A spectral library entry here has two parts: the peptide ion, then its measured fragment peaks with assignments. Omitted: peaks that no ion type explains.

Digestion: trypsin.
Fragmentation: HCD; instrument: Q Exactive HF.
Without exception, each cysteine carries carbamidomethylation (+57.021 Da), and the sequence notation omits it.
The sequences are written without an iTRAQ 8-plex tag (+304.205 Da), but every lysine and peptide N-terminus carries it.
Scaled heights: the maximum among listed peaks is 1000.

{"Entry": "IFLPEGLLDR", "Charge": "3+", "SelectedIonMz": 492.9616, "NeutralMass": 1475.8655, "ms2": [[418.289,1000,"b1"],[175.118,712,"y1"],[565.354,365,"b2"],[199.106,365,"PE-CO internal"],[573.329,345,"y5"],[702.369,339,"y6"],[799.423,292,"y7"],[390.296,131,"a1"],[537.362,123,"a2"],[227.100,105,"PE internal"],[158.091,104,"y1-NH3"],[273.115,92,"y2-NH3"]]}
Confidence: 0.99